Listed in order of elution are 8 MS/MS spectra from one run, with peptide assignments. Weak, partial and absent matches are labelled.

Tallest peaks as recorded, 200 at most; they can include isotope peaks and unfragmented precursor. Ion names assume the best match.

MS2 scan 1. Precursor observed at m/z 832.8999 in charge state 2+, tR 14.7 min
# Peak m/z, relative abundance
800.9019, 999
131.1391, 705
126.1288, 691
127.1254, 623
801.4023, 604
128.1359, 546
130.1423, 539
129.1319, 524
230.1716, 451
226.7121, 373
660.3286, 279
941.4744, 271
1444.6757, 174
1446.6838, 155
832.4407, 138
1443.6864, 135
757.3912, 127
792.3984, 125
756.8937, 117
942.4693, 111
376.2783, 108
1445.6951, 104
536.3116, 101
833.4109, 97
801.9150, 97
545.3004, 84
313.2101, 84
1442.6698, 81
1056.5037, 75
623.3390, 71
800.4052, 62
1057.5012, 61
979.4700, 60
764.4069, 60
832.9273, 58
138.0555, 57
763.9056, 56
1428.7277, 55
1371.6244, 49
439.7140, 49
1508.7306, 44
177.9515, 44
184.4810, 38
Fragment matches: 126.1288 = reporter, 127.1254 = reporter, 128.1359 = reporter, 129.1319 = reporter, 130.1423 = reporter, 131.1391 = reporter, 230.1716 = intact tag, 376.2783 = y1+, 536.3116 = y2+, 545.3004 = b3-CH4SO+, 623.3390 = y3+, 660.3286 = b4-CH4SO+, 800.9019 = precursor-CH4SO++, 801.4023 = precursor-CH4SO++ isotope, 801.9150 = precursor-CH4SO++ 2nd isotope, 941.4744 = y6+, 942.4693 = y6+ isotope, 1056.5037 = y7+, 1057.5012 = y7+ isotope
Top hit: [TMT6plex]-M[Oxidation]MTDGFNSC[Carbamidomethyl]K[TMT6plex]
Estimated confidence: tentative
Alternatives: [TMT6plex]-MM[Oxidation]TDGFNSC[Carbamidomethyl]K[TMT6plex], doubtful
The site of the modification is ambiguous.

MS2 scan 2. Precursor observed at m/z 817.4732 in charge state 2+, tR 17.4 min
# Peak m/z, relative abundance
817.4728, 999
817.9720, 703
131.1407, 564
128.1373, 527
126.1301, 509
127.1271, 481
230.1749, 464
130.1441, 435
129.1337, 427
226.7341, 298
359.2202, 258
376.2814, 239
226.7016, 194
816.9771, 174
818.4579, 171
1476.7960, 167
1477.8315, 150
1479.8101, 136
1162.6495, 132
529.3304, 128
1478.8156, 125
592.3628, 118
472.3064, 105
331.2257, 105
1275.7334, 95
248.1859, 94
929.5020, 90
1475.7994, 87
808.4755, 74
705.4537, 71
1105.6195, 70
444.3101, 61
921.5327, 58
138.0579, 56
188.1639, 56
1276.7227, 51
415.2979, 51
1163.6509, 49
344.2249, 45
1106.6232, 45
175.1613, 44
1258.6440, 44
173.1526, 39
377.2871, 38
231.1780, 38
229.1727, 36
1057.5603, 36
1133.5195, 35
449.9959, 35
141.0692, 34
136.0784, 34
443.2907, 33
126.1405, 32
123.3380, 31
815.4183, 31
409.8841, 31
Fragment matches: 126.1301 = reporter, 127.1271 = reporter, 128.1373 = reporter, 129.1337 = reporter, 130.1441 = reporter, 131.1407 = reporter, 230.1749 = intact tag, 231.1780 = intact tag isotope, 331.2257 = a1+, 359.2202 = b1+, 376.2814 = y1+, 377.2871 = y1+ isotope, 444.3101 = a2+, 472.3064 = b2+, 529.3304 = b3+, 592.3628 = y3+, 705.4537 = y4+, 808.4755 = precursor-H2O++, 817.4728 = precursor++, 817.9720 = precursor++ isotope, 921.5327 = y6+, 929.5020 = b7+, 1105.6195 = y8+, 1106.6232 = y8+ isotope, 1162.6495 = y9+, 1163.6509 = y9+ isotope, 1258.6440 = b10+, 1275.7334 = y10+, 1276.7227 = y10+ isotope
Top hit: [TMT6plex]-ELGPSSEISEK[TMT6plex]
Estimated confidence: confident
Chemical formula: C65[13C]8H122N14[15N]2O25

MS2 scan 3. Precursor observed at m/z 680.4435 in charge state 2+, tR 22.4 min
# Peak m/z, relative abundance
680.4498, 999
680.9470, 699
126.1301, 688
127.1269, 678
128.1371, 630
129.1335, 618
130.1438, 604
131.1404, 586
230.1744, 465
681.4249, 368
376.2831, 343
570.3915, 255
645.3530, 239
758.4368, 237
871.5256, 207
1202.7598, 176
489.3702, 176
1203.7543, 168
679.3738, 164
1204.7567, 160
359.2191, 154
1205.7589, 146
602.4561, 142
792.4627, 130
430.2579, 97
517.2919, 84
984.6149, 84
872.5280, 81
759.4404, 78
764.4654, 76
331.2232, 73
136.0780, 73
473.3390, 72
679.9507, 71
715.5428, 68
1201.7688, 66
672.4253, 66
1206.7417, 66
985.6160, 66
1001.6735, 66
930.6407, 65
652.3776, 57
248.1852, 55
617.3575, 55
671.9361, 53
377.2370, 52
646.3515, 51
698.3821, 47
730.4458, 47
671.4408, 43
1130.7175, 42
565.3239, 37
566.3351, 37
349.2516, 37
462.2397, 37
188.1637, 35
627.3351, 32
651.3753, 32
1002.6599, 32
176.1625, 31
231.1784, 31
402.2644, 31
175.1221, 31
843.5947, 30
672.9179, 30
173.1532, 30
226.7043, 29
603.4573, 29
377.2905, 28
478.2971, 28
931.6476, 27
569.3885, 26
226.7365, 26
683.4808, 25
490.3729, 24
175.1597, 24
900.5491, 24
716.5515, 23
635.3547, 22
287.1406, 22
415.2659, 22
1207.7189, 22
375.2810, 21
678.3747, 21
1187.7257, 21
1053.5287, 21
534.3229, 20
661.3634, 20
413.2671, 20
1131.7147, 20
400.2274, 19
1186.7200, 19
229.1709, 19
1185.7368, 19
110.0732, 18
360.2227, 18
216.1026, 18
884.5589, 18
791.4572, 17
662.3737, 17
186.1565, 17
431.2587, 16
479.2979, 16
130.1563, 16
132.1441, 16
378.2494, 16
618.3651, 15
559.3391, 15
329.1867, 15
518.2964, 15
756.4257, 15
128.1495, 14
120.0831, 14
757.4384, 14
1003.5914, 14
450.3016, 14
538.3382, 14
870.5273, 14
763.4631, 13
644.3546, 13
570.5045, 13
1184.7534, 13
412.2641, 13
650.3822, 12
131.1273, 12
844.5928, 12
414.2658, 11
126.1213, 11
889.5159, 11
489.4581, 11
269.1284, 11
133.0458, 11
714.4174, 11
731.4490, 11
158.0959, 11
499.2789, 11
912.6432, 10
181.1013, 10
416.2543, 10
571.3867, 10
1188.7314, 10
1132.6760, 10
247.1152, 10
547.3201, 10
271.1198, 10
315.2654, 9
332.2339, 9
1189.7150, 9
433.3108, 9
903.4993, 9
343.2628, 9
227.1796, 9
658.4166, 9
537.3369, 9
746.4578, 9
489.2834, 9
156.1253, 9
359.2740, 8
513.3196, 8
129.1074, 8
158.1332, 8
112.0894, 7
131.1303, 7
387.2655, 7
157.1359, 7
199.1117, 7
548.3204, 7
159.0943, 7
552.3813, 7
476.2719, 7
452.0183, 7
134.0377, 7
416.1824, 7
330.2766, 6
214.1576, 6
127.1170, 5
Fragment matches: 126.1213 = reporter, 126.1301 = reporter, 127.1269 = reporter, 128.1371 = reporter, 129.1335 = reporter, 130.1438 = reporter, 131.1303 = reporter, 131.1404 = reporter, 132.1441 = reporter isotope, 216.1026 = SQ internal, 227.1796 = II internal, 230.1744 = intact tag, 231.1784 = intact tag isotope, 269.1284 = ASQ-H2O internal, 287.1406 = ASQ internal, 329.1867 = SQI internal, 331.2232 = a1+, 359.2191 = b1+, 360.2227 = b1+ isotope, 376.2831 = y1+, 377.2905 = y1+ isotope, 400.2274 = ASQI internal, 402.2644 = a2+, 430.2579 = b2+, 431.2587 = b2+ isotope, 489.3702 = y2+, 490.3729 = y2+ isotope, 499.2789 = b3-H2O+, 517.2919 = b3+, 518.2964 = b3+ isotope, 602.4561 = y3+, 603.4573 = y3+ isotope, 617.3575 = a4+, 618.3651 = a4+ isotope, 627.3351 = b4-H2O+, 645.3530 = b4+, 646.3515 = b4+ isotope, 671.4408 = precursor-H2O++, 671.9361 = precursor-NH3++, 680.4498 = precursor++, 680.9470 = precursor++ isotope, 715.5428 = y4+, 716.5515 = y4+ isotope, 730.4458 = a5+, 731.4490 = a5+ isotope, 758.4368 = b5+, 759.4404 = b5+ isotope, 843.5947 = y5+, 844.5928 = y5+ isotope, 871.5256 = b6+, 872.5280 = b6+ isotope, 930.6407 = y6+, 931.6476 = y6+ isotope, 984.6149 = b7+, 985.6160 = b7+ isotope, 1001.6735 = y7+, 1002.6599 = y7+ isotope
Top hit: [TMT6plex]-EASQIIIK[TMT6plex]
Estimated confidence: confident
Chemical formula: C56[13C]8H112N12[15N]2O17

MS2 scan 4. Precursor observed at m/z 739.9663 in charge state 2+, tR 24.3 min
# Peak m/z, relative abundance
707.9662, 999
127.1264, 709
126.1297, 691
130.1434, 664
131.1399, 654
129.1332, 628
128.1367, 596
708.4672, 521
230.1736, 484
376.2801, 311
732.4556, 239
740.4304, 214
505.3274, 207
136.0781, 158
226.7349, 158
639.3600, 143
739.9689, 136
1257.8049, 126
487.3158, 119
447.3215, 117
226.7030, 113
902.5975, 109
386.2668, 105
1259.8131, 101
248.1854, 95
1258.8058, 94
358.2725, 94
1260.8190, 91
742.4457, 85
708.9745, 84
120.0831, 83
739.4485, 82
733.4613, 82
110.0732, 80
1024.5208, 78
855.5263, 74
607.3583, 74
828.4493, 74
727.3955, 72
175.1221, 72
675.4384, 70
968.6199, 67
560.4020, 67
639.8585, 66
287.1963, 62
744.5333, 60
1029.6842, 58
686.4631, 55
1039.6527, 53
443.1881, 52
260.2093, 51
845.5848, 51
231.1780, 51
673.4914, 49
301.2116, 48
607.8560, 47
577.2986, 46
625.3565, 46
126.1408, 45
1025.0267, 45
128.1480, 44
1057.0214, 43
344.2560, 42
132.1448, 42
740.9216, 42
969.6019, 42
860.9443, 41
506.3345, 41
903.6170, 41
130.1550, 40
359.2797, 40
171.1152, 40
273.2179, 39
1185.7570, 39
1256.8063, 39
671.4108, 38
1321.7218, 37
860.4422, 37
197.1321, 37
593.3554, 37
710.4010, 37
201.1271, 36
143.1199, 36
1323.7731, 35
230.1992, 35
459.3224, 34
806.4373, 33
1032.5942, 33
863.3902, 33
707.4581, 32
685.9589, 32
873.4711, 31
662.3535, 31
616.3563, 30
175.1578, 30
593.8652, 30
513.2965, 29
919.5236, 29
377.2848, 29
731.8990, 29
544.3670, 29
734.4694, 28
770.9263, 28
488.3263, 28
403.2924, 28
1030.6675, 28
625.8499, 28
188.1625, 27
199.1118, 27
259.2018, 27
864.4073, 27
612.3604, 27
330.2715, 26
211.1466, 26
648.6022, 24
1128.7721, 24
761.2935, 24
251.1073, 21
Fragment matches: 126.1297 = reporter, 127.1264 = reporter, 128.1367 = reporter, 129.1332 = reporter, 130.1434 = reporter, 131.1399 = reporter, 132.1448 = reporter isotope, 230.1736 = intact tag, 231.1780 = intact tag isotope, 259.2018 = a1+, 287.1963 = b1+, 358.2725 = a2+, 359.2797 = a2+ isotope, 376.2801 = y1+, 377.2848 = y1+ isotope, 386.2668 = b2+, 447.3215 = y2+, 459.3224 = a3+, 487.3158 = b3+, 488.3263 = b3+ isotope, 560.4020 = y3+, 616.3563 = b4-H2O+, 671.4108 = b5-CH4SO+, 673.4914 = y4+, 707.9662 = precursor-CH4SO++, 708.4672 = precursor-CH4SO++ isotope, 708.9745 = precursor-CH4SO++ 2nd isotope, 739.9689 = precursor++, 742.4457 = b6-CH4SO+, 744.5333 = y5+, 806.4373 = b6+, 845.5848 = y6+, 855.5263 = b7-CH4SO+, 919.5236 = b7+, 968.6199 = b8-CH4SO+, 1032.5942 = b8+, 1039.6527 = b9-CH4SO+
Top hit: [TMT6plex]-GVTM[Oxidation]TALLAK[TMT6plex]
Estimated confidence: confident
Chemical formula: C60[13C]8H121N13[15N]2O18S

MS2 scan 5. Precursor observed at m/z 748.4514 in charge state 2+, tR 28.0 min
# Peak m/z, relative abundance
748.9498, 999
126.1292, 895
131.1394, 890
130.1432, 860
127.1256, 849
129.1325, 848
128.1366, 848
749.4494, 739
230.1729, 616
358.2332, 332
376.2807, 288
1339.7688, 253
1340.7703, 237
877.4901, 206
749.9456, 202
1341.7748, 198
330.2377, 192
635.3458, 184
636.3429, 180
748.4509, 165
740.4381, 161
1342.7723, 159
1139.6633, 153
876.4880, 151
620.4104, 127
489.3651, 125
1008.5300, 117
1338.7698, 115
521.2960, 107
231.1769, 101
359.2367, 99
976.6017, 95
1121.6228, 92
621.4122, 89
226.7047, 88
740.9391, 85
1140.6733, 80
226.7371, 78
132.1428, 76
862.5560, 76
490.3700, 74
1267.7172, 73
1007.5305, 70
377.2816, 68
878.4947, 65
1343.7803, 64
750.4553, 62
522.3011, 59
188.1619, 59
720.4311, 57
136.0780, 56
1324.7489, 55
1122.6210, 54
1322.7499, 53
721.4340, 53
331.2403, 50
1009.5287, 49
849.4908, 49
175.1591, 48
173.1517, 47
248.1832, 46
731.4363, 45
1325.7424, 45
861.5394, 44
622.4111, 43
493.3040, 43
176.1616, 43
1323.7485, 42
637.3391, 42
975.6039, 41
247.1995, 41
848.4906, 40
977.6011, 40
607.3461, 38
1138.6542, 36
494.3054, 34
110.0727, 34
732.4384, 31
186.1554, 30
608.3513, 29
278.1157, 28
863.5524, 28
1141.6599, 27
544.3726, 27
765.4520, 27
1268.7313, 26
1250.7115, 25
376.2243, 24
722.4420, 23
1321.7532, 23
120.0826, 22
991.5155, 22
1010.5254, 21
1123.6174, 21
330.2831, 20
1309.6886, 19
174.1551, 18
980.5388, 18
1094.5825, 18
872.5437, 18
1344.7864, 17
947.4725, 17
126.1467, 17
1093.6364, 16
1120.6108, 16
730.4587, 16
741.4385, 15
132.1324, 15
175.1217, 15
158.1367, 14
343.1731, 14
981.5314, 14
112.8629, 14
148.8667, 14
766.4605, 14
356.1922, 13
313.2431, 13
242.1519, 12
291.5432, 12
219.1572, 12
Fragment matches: 126.1292 = reporter, 127.1256 = reporter, 128.1366 = reporter, 129.1325 = reporter, 130.1432 = reporter, 131.1394 = reporter, 132.1428 = reporter isotope, 136.0780 = immonium Y, 230.1729 = intact tag, 231.1769 = intact tag isotope, 330.2377 = a1+, 331.2403 = a1+ isotope, 356.1922 = NLQ internal, 358.2332 = b1+, 359.2367 = b1+ isotope, 376.2807 = y1+, 377.2816 = y1+ isotope, 489.3651 = y2+, 490.3700 = y2+ isotope, 493.3040 = a2+, 521.2960 = b2+, 522.3011 = b2+ isotope, 607.3461 = a3+, 608.3513 = a3+ isotope, 620.4104 = y3+, 621.4122 = y3+ isotope, 622.4111 = y3+ 2nd isotope, 635.3458 = b3+, 730.4587 = y4-H2O+, 731.4363 = y4-NH3+, 732.4384 = y4-NH3+ isotope, 748.4509 = precursor++, 848.4906 = a5+, 861.5394 = y5+, 876.4880 = b5+, 975.6039 = y6+, 1007.5305 = b6+, 1120.6108 = b7+, 1121.6228 = y7-NH3+, 1122.6210 = y7-NH3+ isotope, 1123.6174 = y7-NH3+ 2nd isotope, 1138.6542 = y7+
Top hit: [TMT6plex]-QYNLQMLK[TMT6plex]
Estimated confidence: confident
Chemical formula: C62[13C]8H116N14[15N]2O17S; From protein: Eukaryotic translation initiation factor 3 subunit E (TIF3E1, Q9C5Z3); Protein's organism: Arabidopsis thaliana

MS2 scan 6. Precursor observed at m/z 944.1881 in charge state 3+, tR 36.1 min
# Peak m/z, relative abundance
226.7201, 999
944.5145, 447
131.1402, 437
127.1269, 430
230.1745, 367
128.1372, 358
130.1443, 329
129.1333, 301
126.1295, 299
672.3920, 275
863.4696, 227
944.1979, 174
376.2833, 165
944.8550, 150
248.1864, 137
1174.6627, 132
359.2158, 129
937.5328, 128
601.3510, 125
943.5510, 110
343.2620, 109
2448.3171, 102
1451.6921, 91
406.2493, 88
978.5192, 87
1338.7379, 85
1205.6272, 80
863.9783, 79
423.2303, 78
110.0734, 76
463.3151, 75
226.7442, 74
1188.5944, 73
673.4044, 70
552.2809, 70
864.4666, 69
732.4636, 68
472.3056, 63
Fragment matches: 126.1295 = reporter, 127.1269 = reporter, 128.1372 = reporter, 129.1333 = reporter, 130.1443 = reporter, 131.1402 = reporter, 230.1745 = intact tag, 359.2158 = b1+, 376.2833 = y1+, 423.2303 = PPVE internal, 472.3056 = b2+, 552.2809 = PPVEE internal, 601.3510 = b3+, 672.3920 = b4+, 673.4044 = b4+ isotope, 732.4636 = y4+, 937.5328 = b7+, 944.1979 = precursor+++, 978.5192 = y6+, 1174.6627 = y8+
Top hit: [TMT6plex]-EIEAPPAPAPPVEEPVDMNEIK[TMT6plex]
Estimated confidence: fairly confident
Chemical formula: C121[13C]8H206N26[15N]2O40S

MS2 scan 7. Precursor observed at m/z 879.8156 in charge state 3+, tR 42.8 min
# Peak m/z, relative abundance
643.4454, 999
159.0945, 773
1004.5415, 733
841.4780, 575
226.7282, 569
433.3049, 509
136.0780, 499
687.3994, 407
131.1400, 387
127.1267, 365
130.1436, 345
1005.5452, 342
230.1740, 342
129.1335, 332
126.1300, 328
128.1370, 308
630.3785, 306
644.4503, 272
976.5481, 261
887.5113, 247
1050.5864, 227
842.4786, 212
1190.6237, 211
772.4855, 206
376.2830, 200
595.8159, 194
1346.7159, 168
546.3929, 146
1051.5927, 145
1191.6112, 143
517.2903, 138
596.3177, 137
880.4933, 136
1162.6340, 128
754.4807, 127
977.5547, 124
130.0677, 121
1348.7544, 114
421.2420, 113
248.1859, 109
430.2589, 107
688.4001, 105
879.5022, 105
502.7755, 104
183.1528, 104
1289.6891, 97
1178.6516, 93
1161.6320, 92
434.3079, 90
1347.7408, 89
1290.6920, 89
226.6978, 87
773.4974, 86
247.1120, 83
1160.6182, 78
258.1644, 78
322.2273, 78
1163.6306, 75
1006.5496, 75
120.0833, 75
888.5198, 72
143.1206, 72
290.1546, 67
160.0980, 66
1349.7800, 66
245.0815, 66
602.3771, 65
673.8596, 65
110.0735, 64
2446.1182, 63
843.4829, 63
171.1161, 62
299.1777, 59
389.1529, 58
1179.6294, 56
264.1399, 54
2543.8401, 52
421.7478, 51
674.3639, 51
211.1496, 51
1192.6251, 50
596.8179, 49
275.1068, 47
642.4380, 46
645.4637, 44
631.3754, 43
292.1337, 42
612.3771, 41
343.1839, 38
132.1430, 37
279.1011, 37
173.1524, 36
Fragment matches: 126.1300 = reporter, 127.1267 = reporter, 128.1370 = reporter, 129.1335 = reporter, 130.1436 = reporter, 131.1400 = reporter, 132.1430 = reporter isotope, 136.0780 = immonium Y, 143.1206 = LG-CO internal, 159.0945 = immonium W, 160.0980 = immonium W isotope, 171.1161 = LG internal, 183.1528 = PL-CO internal, 211.1496 = PL internal, 230.1740 = intact tag, 245.0815 = DE internal, 264.1399 = QY-CO internal, 279.1011 = YD internal, 292.1337 = QY internal, 299.1777 = GIQ internal, 322.2273 = y4++, 343.1839 = WVG internal, 376.2830 = y1+, 430.2589 = b2+, 433.3049 = y2+, 434.3079 = y2+ isotope, 517.2903 = b3+, 546.3929 = y3+, 602.3771 = a4+, 630.3785 = b4+, 631.3754 = b4+ isotope, 643.4454 = y4+, 644.4503 = y4+ isotope, 645.4637 = y4+ 2nd isotope, 687.3994 = b5+, 688.4001 = b5+ isotope, 754.4807 = y5-H2O+, 772.4855 = y5+, 773.4974 = y5+ isotope, 841.4780 = b7+, 842.4786 = b7+ isotope, 843.4829 = b7+ 2nd isotope, 887.5113 = y6+, 888.5198 = y6+ isotope, 976.5481 = a8+, 977.5547 = a8+ isotope, 1004.5415 = b8+, 1005.5452 = b8+ isotope, 1006.5496 = b8+ 2nd isotope, 1050.5864 = y7+, 1051.5927 = y7+ isotope, 1161.6320 = y8-NH3+, 1162.6340 = a9+, 1163.6306 = a9+ isotope, 1178.6516 = y8+, 1190.6237 = b9+, 1191.6112 = b9+ isotope, 1192.6251 = b9+ 2nd isotope, 1289.6891 = b10+, 1290.6920 = b10+ isotope, 1346.7159 = b11+, 1347.7408 = b11+ isotope, 1348.7544 = y10+, 1349.7800 = y10+ isotope
Top hit: [TMT6plex]-AESLGPGYWVGIQYDEPLGK[TMT6plex]
Estimated confidence: confident
Chemical formula: C117[13C]8H187N25[15N]2O35

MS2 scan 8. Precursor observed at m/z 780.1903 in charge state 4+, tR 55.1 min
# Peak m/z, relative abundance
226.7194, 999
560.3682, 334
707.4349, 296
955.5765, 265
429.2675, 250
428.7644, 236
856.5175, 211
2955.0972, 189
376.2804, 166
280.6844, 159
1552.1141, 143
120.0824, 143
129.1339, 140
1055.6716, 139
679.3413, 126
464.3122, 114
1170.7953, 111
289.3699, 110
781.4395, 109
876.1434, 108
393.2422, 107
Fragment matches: 120.0824 = immonium F, 129.1339 = reporter, 280.6844 = y3++, 376.2804 = y1+, 560.3682 = y3+, 707.4349 = y4+, 856.5175 = b6+, 955.5765 = b7+
Top hit: [TMT6plex]-ISQLNAVVLGESLASEENDLVFPSK[TMT6plex]
Estimated confidence: tentative

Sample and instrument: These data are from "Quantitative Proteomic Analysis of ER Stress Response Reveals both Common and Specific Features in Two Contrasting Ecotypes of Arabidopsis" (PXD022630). The sample under study is from Arabidopsis thaliana. Sample details: material: whole seedlings. For digestion, trypsin was used. The measurements used Q Exactive as the mass spectrometer and HCD for fragmentation.